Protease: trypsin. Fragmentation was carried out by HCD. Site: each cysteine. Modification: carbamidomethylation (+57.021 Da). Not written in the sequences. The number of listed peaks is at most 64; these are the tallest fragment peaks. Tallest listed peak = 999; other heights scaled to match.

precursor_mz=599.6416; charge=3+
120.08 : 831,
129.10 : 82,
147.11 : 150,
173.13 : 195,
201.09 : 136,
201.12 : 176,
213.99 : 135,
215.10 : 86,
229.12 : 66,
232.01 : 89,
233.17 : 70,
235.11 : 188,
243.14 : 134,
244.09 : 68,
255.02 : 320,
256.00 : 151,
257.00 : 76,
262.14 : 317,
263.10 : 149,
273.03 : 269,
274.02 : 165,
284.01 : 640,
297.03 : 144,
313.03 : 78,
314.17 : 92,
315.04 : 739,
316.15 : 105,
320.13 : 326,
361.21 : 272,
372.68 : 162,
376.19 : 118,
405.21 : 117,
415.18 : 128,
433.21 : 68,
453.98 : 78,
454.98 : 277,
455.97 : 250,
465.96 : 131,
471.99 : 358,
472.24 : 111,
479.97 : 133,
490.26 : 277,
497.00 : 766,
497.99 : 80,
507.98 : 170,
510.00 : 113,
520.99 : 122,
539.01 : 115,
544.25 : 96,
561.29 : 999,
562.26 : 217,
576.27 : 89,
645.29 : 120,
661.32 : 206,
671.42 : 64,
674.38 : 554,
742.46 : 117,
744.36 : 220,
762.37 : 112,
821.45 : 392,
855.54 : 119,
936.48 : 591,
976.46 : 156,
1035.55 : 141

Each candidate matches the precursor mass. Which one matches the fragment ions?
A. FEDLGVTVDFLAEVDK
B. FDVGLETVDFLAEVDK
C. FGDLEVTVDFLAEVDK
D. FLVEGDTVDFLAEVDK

C

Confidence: 99%
Annotation: y1+ = 147.11; y2+ = 262.14; y3+ = 361.21; y4+ = 490.26; y5+ = 561.29; y6+ = 674.38; y7+ = 821.45; y8+ = 936.48; y9+ = 1035.55; b3+ = 320.13; b4+ = 433.21; b5+ = 562.26; b6+ = 661.32; b7+ = 762.37; b9+ = 976.46; y1-H2O+ = 129.10; y4-H2O+ = 472.24; b5-H2O+ = 544.25; b7-H2O+ = 744.36; internal VT-CO = 173.13; internal AE = 201.09; internal VT = 201.12; internal VD = 215.10; internal DL = 229.12; internal DF-CO = 235.11; internal LE = 243.14; internal DF = 263.10; internal LAE = 314.17; internal TVD = 316.15; internal DFL = 376.19; immonium F = 120.08